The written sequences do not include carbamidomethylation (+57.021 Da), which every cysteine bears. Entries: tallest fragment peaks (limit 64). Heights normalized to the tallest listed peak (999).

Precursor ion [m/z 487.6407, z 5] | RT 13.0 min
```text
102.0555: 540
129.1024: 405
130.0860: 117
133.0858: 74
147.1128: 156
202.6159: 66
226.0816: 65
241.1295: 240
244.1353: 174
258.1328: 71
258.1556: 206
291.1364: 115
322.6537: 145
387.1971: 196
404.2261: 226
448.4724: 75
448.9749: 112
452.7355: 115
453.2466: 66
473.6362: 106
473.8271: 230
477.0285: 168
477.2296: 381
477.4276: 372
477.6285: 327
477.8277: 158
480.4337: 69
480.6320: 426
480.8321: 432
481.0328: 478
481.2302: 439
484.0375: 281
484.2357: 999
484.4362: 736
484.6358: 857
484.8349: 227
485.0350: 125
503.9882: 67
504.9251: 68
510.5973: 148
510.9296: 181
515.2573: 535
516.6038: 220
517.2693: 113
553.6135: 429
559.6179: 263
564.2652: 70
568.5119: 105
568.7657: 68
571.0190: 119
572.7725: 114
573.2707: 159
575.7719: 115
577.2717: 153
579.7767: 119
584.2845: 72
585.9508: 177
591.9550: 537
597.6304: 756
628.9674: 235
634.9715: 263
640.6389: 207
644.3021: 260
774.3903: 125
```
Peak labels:
484.24	parent-NH3 5+
484.64	parent-NH3 5+ M+2
597.63	y14 3+
484.44	parent-NH3 5+ M+1
102.06	immonium E
515.26	b4
129.10	y1-H2O
484.04	parent-H2O 5+
559.62	y13 3+
644.30	b5
241.13	b2-NH3
484.83	parent-NH3 5+ M+3
516.60	y12 3+
640.64	y15 3+
258.16	b2
387.20	b3
573.27	b9 2+ M+1
147.11	y1
322.65	b5 2+
774.39	y12 2+
130.09	y1-NH3
452.74	y7 2+
572.77	b9 2+
517.27	y8 2+
258.13	b4 2+
Sequence: TREQENEEKEKEEKEKQDK (confidence 99%)
Formula: C98H164N30O42
Monoisotopic mass: 2433.1619 Da
Precursor mass error: +2.1 ppm
Intensity explained: 51%
Cleavages seen: 10 of 18
From protein: Protein phosphatase 1 regulatory subunit 12A (PPP1R12A, O14974)
Species: Homo sapiens
Order taken from the database: T1-R2, E8-K9, E10-K11, E13-D18

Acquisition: In terms of species, the sample is from Homo sapiens. Protease: trypsin. Note that fragmentation was by HCD.